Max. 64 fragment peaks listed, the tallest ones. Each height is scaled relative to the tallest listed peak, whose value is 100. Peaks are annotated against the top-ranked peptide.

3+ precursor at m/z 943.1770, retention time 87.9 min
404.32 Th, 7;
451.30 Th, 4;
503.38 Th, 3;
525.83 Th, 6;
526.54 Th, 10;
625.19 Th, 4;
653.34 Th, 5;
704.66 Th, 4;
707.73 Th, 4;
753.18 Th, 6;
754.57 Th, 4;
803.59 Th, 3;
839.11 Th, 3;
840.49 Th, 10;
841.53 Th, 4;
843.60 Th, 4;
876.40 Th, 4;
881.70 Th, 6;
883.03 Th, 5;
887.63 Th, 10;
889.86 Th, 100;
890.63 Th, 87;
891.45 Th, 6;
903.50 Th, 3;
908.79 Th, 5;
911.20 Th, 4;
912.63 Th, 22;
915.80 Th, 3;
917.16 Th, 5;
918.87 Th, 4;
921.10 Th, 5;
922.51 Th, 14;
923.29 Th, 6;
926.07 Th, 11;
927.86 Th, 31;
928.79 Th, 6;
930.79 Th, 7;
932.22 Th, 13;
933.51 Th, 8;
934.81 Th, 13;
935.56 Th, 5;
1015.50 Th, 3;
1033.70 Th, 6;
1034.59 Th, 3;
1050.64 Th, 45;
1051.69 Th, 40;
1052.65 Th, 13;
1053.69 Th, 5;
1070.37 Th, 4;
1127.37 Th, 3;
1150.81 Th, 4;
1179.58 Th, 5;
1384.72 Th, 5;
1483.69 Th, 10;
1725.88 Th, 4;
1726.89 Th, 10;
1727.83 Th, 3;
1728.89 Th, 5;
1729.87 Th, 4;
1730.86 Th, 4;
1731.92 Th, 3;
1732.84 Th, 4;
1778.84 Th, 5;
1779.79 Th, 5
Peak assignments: y1 (451.30), y5 (840.49), y7 (1050.64), y7++ (525.83), b7 (933.51), b15++ (889.86), y5 isotope (841.53)
Top hit: [TMTpro]-ATTGAQVSNLGMENVPLSSTNK[TMTpro]
Assignment confidence: possible, 60%
Not ruled out: none of these [possible, 40%]
Observed mass: 2826.509 Da

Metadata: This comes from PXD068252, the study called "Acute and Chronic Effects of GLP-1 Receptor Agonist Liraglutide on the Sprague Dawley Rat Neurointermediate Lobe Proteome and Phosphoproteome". Organism of origin: Rattus norvegicus. Experimental condition: material: neurointermediate lobe of pituitary; strain: Sprague Dawley; fraction: 12. The peptides come from proteins digested with trypsin. Spectra were recorded on Orbitrap Fusion Lumos using CID fragmentation. The fragment scans are low resolution (about ±0.5 m/z).